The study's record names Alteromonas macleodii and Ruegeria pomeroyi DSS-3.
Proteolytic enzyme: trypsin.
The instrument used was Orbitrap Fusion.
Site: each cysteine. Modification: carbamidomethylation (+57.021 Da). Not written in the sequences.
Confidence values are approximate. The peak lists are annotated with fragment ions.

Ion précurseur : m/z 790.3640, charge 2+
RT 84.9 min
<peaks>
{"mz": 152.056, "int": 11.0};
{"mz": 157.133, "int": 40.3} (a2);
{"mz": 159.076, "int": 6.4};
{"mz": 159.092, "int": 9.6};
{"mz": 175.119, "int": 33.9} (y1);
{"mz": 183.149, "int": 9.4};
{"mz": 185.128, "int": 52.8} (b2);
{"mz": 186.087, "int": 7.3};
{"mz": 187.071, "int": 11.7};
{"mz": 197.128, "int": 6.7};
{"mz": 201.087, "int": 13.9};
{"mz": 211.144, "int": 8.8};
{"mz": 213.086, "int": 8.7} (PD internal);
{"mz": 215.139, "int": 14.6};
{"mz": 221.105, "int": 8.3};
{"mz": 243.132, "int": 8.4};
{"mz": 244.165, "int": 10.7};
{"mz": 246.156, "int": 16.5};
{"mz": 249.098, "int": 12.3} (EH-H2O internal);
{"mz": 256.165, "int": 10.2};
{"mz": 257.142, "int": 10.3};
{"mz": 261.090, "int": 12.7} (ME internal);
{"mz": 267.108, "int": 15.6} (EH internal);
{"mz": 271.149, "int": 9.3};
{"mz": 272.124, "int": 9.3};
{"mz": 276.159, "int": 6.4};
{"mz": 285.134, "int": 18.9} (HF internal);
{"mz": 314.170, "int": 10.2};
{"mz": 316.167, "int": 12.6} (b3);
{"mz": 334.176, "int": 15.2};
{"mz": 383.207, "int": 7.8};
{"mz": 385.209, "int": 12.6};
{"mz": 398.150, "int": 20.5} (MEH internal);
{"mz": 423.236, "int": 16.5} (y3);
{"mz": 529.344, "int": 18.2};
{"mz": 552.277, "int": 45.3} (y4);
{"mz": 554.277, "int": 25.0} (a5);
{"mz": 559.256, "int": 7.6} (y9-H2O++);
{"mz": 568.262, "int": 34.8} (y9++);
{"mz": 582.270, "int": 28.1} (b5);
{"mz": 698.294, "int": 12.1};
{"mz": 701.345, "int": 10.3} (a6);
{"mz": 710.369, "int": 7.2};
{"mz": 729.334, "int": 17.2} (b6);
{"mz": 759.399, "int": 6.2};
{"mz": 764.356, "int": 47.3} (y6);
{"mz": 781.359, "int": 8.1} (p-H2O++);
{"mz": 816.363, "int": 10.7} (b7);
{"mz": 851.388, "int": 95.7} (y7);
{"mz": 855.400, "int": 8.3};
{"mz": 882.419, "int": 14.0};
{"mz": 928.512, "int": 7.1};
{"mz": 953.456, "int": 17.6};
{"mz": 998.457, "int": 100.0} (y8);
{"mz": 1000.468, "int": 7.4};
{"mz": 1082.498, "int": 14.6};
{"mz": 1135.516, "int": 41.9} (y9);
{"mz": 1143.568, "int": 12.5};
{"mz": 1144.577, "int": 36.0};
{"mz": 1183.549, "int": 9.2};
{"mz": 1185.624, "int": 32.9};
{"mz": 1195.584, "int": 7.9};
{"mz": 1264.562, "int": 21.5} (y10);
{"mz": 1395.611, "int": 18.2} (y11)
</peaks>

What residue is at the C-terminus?
Arginine, i.e. R.

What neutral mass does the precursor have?
1578.713 Da, from (m/z − 1.00728) × 2.

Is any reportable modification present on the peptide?
No modifications to list.

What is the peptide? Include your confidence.
AIMEHFSPDEFTR, secure, 99%

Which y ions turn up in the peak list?
y1, y3, y4, y6, y7, y8, y9, y10 and y11.

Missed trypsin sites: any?
No site was missed.

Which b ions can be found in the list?
b2, b3, b5, b6 and b7.

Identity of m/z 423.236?
It is y3 at m/z 423.236: the last 3 residues (FTR), charge 1+.